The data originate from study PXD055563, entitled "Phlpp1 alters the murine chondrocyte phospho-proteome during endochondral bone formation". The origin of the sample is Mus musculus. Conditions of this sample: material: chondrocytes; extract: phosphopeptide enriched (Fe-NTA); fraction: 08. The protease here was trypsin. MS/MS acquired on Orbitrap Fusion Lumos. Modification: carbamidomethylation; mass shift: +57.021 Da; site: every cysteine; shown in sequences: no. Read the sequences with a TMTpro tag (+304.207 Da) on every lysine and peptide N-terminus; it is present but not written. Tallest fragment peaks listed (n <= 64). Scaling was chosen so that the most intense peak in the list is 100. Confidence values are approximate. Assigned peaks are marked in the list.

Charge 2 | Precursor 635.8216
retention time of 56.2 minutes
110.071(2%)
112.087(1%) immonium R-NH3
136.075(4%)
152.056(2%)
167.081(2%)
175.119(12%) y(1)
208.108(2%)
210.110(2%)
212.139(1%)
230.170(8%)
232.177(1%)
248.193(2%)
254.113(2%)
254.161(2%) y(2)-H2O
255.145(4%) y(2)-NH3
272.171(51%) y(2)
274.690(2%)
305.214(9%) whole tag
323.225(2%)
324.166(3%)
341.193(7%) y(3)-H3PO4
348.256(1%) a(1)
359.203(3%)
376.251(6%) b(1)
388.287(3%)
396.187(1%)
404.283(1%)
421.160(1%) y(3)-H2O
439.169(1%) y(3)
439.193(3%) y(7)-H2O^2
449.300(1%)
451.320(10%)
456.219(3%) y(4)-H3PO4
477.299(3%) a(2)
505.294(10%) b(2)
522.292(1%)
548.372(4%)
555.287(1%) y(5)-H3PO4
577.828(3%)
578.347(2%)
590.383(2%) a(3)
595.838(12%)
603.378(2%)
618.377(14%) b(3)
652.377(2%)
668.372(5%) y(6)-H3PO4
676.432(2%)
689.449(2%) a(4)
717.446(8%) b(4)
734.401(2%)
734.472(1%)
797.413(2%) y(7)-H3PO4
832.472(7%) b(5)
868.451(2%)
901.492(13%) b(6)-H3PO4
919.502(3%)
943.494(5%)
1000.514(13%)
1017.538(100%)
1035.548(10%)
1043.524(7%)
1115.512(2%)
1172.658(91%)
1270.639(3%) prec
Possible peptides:
#1 AELVDS[+79.9663]PR (0.99)
Modified residues: phosphorylation on S6; Formula: C45[13C]7H89N12[15N]2O20P; Mass error: -0.3 ppm; Explained intensity: 35%; Cleavages seen: 7 of 7; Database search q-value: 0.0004; Taxon: Mus musculus; Neutral mass: 1269.629 Da